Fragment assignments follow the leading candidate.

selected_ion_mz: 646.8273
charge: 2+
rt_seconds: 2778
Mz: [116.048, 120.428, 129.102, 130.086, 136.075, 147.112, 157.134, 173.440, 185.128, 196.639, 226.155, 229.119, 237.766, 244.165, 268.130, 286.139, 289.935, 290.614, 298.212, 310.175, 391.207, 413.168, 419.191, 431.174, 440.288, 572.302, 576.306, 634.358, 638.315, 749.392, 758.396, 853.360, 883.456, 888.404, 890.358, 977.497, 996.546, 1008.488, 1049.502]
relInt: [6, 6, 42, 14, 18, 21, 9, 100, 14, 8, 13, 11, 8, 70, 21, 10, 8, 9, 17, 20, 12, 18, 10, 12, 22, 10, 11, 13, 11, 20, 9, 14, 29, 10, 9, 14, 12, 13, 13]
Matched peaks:
y1-H2O	129.102
y1-NH3	130.086
y1	147.112
y2-H2O	226.155
b2	229.119
y2	244.165
int. LDG	286.139
int. GHPV	391.207
b4-H2O	413.168
b4	431.174
y4	440.288
y6	634.358
parent-NH3^2	638.315
y7	749.392
b8	853.360
y9	977.497
b10	1049.502
Proposed sequence: (+27.99)-ISSDLDGHPVPK
Confidence: fair, 80%
Alternative assignments: IS(+27.99)SDLDGHPVPK [speculative, 5%]
Protein: Transketolase (Tkt, P40142)
Position in protein: 103-114
Taxon: Mus musculus
Neutral mass: 1291.640 Da

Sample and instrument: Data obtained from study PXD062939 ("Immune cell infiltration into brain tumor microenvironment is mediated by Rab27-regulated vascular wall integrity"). The biological source of the sample is Mus musculus. Conditions of this sample: genotype: Rab27a/b double heterozygous; time: 3 months of age. Digestion of the proteins employed trypsin. The measurements were made on Orbitrap Fusion.